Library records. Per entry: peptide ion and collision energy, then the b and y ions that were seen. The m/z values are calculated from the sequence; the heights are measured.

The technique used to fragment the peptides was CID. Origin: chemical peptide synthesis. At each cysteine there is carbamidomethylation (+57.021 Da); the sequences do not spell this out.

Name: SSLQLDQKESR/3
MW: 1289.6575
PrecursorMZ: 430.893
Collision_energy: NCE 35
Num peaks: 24
175.071 69 b2
175.119 69 y1
196.100 1 y3++
260.148 17 y4++
262.151 34 y2
288.155 26 b3
324.177 173 y5++
381.691 69 y6++
391.194 21 y3
416.214 36 b4
438.233 119 y7++
502.262 380 y8++
515.264 18 b9++
519.289 6 y4
529.298 22 b5
558.780 999 b10++
558.804 999 y9++
602.320 113 y10++
644.325 37 b6
647.347 7 y5
762.374 5 y6
772.384 6 b7
875.458 2 y7
900.479 1 b8

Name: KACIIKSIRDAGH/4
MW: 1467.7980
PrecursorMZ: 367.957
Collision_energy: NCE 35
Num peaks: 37
142.571 3 y3++
156.077 201 y1
185.759 5 y5+++
200.085 6 y4++
200.139 6 b2
213.098 17 y2
223.454 14 y6+++
237.131 3 b4++
238.816 7 b6+++
278.135 7 y5++
284.135 37 y3
295.163 25 y8+++
305.521 13 b8+++
332.858 40 y9+++
334.677 33 y6++
357.720 81 b6++
370.552 10 y10+++
378.193 226 y7++
395.897 19 b10+++
399.162 28 y4
401.236 41 b7++
419.576 17 b11+++
423.896 121 y11+++
438.583 101 b12+++
442.241 319 y8++
447.575 999 y12+++
473.254 53 b4
498.783 79 y9++
555.263 81 y5
555.325 81 y10++
586.338 11 b5
593.342 17 b10++
635.340 8 y11++
657.372 1 b12++
668.347 4 y6
714.433 2 b6
755.379 12 y7

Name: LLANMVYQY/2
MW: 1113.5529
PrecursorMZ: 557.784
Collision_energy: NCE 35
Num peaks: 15
182.081 264 y1
227.175 23 b2
298.213 81 b3
310.140 123 y2
412.255 53 b4
473.203 999 y3
543.296 316 b5
572.271 245 y4
642.364 986 b6
703.312 47 y5
805.428 131 b7
817.355 90 y6
888.392 27 y7
933.486 477 b8
1001.476 3 y8

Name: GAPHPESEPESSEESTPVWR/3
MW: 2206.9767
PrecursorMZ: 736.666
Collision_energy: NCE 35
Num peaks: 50
226.119 4 b3
279.163 22 y4++
295.140 5 b6++
329.687 3 y5++
338.656 5 b7++
361.198 106 y2
363.178 37 b4
373.203 7 y6++
437.725 23 y7++
451.704 16 b9++
460.230 21 b5
460.267 21 y3
502.246 35 y8++
516.225 61 b10++
545.762 39 y9++
557.319 999 y4
559.741 103 b11++
589.273 57 b6
589.278 57 y10++
603.257 100 b12++
653.799 47 y11++
658.367 494 y5
667.778 440 b13++
676.305 18 b7
702.326 148 y12++
732.300 2 b14++
745.399 419 y6
766.847 146 y13++
775.816 403 b15++
805.348 156 b8
810.363 21 y14++
826.340 746 b16++
874.442 407 y7
874.866 407 b17++
923.411 35 y16++
924.400 146 b18++
991.940 6 y17++
1003.484 121 y8
1031.443 132 b10
1040.466 13 y18++
1075.985 3 y19++
1090.516 37 y9
1118.475 56 b11
1177.548 25 y10
1205.507 26 b12
1334.550 19 b13
1403.644 2 y12
1463.592 4 b14
1550.624 1 b15
1651.672 5 b16

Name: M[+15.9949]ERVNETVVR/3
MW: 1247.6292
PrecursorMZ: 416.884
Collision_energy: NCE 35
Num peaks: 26
175.119 153 y1
187.132 63 y3++
217.097 27 b3++
237.655 108 y4++
266.631 38 b4++
274.187 632 y2
277.085 121 b2
302.177 18 y5++
323.652 232 b5++
359.198 106 y6++
373.256 870 y3
388.174 708 b6++
408.732 162 y7++
433.186 92 b3
438.698 327 b7++
474.303 999 y4
486.783 280 y8++
488.232 75 b8++
532.255 182 b4
551.304 187 y9++
603.346 231 y5
646.298 120 b5
717.389 78 y6
775.340 98 b6
816.457 12 y7
876.388 25 b7

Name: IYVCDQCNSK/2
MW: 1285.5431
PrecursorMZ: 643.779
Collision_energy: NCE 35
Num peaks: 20
234.145 26 y2
277.155 441 b2
348.188 42 y3
376.156 134 y6++
376.223 134 b3
456.171 53 y7++
505.705 702 y8++
508.218 138 y4
536.254 61 b4
587.237 253 y9++
636.277 138 y5
651.281 33 b5
751.304 277 y6
779.339 48 b6
911.335 848 y7
939.370 36 b7
1010.403 999 y8
1053.413 36 b8
1140.445 33 b9
1173.466 35 y9

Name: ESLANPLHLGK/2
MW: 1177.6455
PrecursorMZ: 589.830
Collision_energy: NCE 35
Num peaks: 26
204.134 67 y2
217.082 17 b2
284.184 43 y5++
317.218 123 y3
330.166 50 b3
332.711 6 y6++
389.732 68 y7++
401.203 49 b4
425.251 61 y8++
454.277 164 y4
481.793 168 y9++
488.267 47 b9++
515.246 84 b5
516.777 43 b10++
525.309 147 y10++
567.361 53 y5
612.299 10 b6
664.414 999 y6
725.383 35 b7
778.457 513 y7
849.494 327 y8
862.442 122 b8
962.578 56 y9
975.526 126 b9
1032.547 66 b10
1049.610 4 y10

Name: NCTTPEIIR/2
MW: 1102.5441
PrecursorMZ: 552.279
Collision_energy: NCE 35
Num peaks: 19
175.119 24 y1
275.081 483 b2
288.203 71 y2
314.195 31 y5++
364.719 6 y6++
376.129 83 b3
401.287 34 y3
415.243 12 y7++
477.176 149 b4
495.258 141 y8++
530.330 36 y4
574.229 1 b5
627.382 808 y5
703.272 10 b6
728.430 417 y6
816.356 22 b7
829.478 999 y7
929.440 32 b8
989.508 3 y8

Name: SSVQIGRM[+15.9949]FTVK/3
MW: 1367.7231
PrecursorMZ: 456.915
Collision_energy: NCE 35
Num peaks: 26
147.113 40 y1
175.071 87 b2
246.181 10 y2
274.140 13 b3
321.170 5 y5++
347.229 7 y3
364.706 19 b7++
399.221 129 y6++
402.198 18 b4
427.731 182 y7++
438.224 140 b8++
484.273 134 y8++
494.297 8 y4
511.758 4 b9++
515.282 19 b5
548.303 298 y9++
562.282 17 b10++
572.304 18 b6
597.837 999 y10++
611.816 15 b11++
641.333 152 y5
641.353 152 y11++
728.405 4 b7
797.434 4 y6
875.440 1 b8
967.539 1 y8

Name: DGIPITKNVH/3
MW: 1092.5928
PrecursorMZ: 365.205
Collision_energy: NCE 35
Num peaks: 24
128.076 1 y2++
156.077 20 y1
173.056 16 b2
185.098 3 y3++
249.145 3 y4++
255.145 1 y2
286.140 33 b3
299.669 5 y5++
363.213 1 b7++
369.188 4 y3
383.193 3 b4
404.737 999 y7++
420.235 2 b8++
461.279 94 y8++
469.769 6 b9++
489.790 55 y9++
496.277 1 b5
497.283 3 y4
597.324 1 b6
598.331 15 y5
711.415 2 y6
725.419 1 b7
808.468 1 y7
839.462 1 b8

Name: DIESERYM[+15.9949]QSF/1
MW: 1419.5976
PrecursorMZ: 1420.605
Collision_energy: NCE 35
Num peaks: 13
528.212 5 y4
574.235 3 b5
691.276 7 y5
730.337 138 b6
847.377 201 y6
893.400 51 b7
976.419 64 y7
1040.435 24 b8
1063.451 355 y8
1168.494 38 b9
1192.494 37 y9
1255.526 84 b10
1305.578 999 y10

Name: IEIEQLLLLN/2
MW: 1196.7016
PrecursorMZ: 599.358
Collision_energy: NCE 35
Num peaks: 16
243.134 999 b2
246.145 41 y2
356.218 11 b3
359.229 63 y3
472.313 235 y4
485.261 18 b4
585.397 52 y5
613.319 30 b5
713.456 16 y6
726.403 221 b6
839.487 134 b7
842.498 16 y7
952.571 92 b8
955.582 118 y8
1065.655 134 b9
1084.625 2 y9

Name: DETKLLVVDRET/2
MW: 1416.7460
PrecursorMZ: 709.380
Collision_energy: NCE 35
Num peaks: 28
245.077 42 b2
249.108 3 y2
346.124 58 b3
400.232 1 b7++
405.209 239 y3
416.232 1 y7++
449.766 2 b8++
474.219 69 b4
507.279 5 b9++
520.236 258 y4
536.822 159 y9++
585.330 83 b10++
587.304 789 b5
587.346 789 y10++
619.305 600 y5
649.851 430 b11++
651.867 229 y11++
700.388 436 b6
718.373 606 y6
799.456 199 b7
831.457 999 y7
898.524 122 b8
944.541 728 y8
1013.551 131 b9
1072.636 58 y9
1169.652 16 b10
1173.684 23 y10
1298.695 5 b11